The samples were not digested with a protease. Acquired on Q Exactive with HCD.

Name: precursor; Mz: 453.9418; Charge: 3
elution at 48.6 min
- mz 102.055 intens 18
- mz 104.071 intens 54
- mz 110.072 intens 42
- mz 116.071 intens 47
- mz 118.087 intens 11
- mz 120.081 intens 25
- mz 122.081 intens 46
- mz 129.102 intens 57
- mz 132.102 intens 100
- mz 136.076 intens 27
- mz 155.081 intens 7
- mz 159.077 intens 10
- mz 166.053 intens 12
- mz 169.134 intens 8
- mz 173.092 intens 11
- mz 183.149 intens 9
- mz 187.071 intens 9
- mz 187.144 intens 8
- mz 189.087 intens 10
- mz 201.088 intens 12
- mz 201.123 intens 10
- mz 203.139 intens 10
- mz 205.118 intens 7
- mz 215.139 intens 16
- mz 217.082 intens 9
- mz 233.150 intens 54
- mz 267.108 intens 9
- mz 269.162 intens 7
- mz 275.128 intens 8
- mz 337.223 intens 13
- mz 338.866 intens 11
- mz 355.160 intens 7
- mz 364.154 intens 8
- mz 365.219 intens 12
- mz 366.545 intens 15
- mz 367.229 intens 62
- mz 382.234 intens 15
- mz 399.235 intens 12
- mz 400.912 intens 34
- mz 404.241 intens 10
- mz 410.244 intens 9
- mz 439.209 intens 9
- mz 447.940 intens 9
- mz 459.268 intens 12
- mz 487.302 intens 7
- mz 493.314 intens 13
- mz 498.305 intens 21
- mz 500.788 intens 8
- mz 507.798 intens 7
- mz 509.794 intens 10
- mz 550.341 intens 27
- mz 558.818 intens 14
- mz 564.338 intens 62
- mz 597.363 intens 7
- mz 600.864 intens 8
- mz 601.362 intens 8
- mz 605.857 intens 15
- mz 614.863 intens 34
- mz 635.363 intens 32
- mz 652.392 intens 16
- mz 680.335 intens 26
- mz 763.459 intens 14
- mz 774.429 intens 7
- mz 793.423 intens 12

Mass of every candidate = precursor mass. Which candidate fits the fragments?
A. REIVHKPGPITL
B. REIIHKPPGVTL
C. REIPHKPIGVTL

The peptide is REIVHKPGPITL (A). Counting the matched b and y ions gives 12 for A, 5 for B and 5 for C.

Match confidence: confident
Labelled peaks: imm. E (102.055); imm. H (110.072); y1 (132.102); y2-18 (215.139); y2 (233.150); internal PGPI (365.219); b6(2+) (382.234); b3 (399.235); parent-18(3+) (447.940); b8(2+) (459.268); b4 (498.305); b9(2+) (507.798); b10(2+) (564.338); y6 (597.363); b11-18(2+) (605.857); b11(2+) (614.863); b5 (635.363); b6 (763.459)